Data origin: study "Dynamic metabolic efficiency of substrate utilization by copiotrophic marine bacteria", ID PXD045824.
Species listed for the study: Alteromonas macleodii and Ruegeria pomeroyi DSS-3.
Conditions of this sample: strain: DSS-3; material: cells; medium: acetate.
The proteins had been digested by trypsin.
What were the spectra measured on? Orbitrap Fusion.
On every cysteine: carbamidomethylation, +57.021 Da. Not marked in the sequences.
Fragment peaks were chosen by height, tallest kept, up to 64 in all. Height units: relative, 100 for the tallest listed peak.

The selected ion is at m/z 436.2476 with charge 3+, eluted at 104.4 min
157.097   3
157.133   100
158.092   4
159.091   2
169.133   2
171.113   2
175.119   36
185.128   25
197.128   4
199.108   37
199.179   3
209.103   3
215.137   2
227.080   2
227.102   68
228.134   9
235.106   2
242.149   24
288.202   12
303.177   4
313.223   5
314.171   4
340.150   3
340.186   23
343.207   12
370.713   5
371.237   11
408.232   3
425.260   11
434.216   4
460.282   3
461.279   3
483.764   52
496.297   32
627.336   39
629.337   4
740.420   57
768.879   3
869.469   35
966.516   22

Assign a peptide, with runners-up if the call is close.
{"AIGVPELMAHLR": "99%"}

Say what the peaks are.
175.119,y1 +R
288.202,y2 +L
425.260,y3 +H
496.297,y4 +A
627.336,y5 +M
314.171,y5^2+
740.420,y6 +L
370.713,y6^2+
869.469,y7 +E
966.516,y8 +P
483.764,y8^2+
185.128,b2 +AI
242.149,b3 +G
158.092,y1-NH3
408.232,y3-NH3
157.133,a2
157.097,internal-GV
169.133,internal-VP-CO
171.113,internal-IG
197.128,internal-VP
199.108,internal-PE-CO
209.103,internal-AH
227.102,internal-PE
340.186,internal-PEL

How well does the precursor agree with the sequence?
Against the calculated m/z of 436.2482, the error is -1.3 ppm.

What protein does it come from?
tRNA dimethylallyltransferase (miaA, Q5LSV5, Ruegeria pomeroyi), residues 239 to 250.

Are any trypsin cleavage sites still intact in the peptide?
No site was missed.